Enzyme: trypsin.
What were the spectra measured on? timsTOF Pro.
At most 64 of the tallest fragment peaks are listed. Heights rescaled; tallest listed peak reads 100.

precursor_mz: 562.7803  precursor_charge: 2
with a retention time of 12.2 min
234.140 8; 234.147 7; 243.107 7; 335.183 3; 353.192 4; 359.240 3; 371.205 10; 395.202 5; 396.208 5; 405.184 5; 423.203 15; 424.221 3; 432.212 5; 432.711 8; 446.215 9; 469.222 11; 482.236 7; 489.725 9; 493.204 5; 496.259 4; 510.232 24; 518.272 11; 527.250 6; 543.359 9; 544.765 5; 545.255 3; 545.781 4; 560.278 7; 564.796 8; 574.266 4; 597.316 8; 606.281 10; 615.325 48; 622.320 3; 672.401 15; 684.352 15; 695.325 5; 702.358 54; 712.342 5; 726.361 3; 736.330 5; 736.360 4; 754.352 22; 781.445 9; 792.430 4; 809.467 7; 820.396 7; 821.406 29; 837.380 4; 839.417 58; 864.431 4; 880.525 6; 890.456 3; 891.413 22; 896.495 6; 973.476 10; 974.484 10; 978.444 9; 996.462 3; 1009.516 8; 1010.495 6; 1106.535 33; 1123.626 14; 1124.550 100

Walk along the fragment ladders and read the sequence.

Given a precursor m/z of 562.7803 and a charge of 2+, the neutral mass equals 1123.546 Da.

The y ladder begins at 19.018 (water plus a proton) and is read from the C-terminus:
y2 234.147: +215.129 = maybe K + S; order not shown
y3 371.205: +137.058 = H
y4 518.272: +147.067 = F
y5 615.325: +97.053 = P
y6 702.358: +87.033 = S
y7 839.417: +137.059 = H
y9 1009.516: +170.099 = maybe A + V, or G + L/I; order not shown
Subtracting the last y ion from MH+: 115.04 = D

For the b series, read from the N-terminus and start from a proton (1.007):
b? 423.203: +422.196 = residues left unassigned
b? 510.232: +87.029 = S
b? 754.352: +244.120 = maybe F + P, or L/I + M; order not shown
b? 891.413: +137.061 = H
b? 978.444: +87.031 = S
Interval from the last b ion to the full peptide (MH+ less H2O): 128.10 = K

These singly charged ions give only part of the sequence: D<170.099>HSPFHSK.

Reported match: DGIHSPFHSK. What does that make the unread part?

Gap 170.099 -> GI (170.106)
The whole peptide comes to 1123.541 Da, against 1123.546 measured.

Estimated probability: 0.99
Assignments:
m/z 234.147: y2
m/z 353.192: y3-H2O
m/z 371.205: y3
m/z 395.202: a4
m/z 405.184: b4-H2O
m/z 423.203: b4
m/z 446.215: b8 2+
m/z 469.222: HSPF internal
m/z 482.236: a5
m/z 489.725: b9 2+
m/z 496.259: y9-H2O 2+
m/z 510.232: b5
m/z 518.272: y4
m/z 597.316: y5-H2O
m/z 615.325: y5
m/z 684.352: y6-H2O
m/z 702.358: y6
m/z 726.361: a7
m/z 754.352: b7
m/z 821.406: y7-H2O
m/z 839.417: y7
m/z 891.413: b8
m/z 978.444: b9
m/z 1009.516: y9
m/z 1124.550: precursor